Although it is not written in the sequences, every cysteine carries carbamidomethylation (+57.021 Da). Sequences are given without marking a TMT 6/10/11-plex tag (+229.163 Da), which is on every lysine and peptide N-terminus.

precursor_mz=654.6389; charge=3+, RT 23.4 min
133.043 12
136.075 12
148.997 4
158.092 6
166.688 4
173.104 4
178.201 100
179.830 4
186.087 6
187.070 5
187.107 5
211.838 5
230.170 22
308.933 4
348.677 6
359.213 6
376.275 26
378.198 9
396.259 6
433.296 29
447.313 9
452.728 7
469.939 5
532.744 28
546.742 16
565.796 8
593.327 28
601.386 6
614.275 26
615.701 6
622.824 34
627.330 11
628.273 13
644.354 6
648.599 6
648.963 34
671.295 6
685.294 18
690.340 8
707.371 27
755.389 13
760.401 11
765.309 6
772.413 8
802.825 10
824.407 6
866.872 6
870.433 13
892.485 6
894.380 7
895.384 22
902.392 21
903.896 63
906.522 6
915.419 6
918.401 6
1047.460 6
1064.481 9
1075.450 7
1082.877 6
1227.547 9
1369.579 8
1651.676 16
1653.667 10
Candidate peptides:
1. EREQCCYNCGK | 99%
Modifications: only the fixed ones
Calculated mass: 1960.8959 Da
Matched intensity: 40%
Source protein: CCHC-type zinc finger nucleic acid binding protein (Cnbp, P53996)
Organism: Mus musculus
Observed mass: 1960.895 Da
What each peak is: y1 +K (376.28) | y2 +G (433.30) | y3 +C (593.33) | y4 +N (707.37) | y5 +Y (870.43) | b1 +E (359.21) | b3 +RE (644.35) | b4 +Q (772.41) | b6^2 +CC (546.74) | b7^2 +Y (628.27) | b8 +N (1369.58) | b8^2 (685.29) | b9^2 +C (765.31) | y4-NH3 (690.34) | b3-NH3 (627.33) | b4-NH3 (755.39) | b4-NH3^2 (378.20) | b5-NH3 (915.42) | b6-NH3 (1075.45) | precursor-NH3^3 (648.96) | immonium C(cam) (133.04) | immonium Y (136.08) | intact tag (230.17)

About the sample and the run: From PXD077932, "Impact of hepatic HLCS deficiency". Species of origin: Mus musculus. Experimental condition: run type: fraction series; material: liver; genotype: Hlcs floxed; time: 24 h fasted; tmt mix: eGFP-injected control and iCre-injected Hlcs liver knockout; fraction: 23. Enzymatic digestion was performed using trypsin. Spectra were recorded on Orbitrap Fusion Lumos using HCD fragmentation.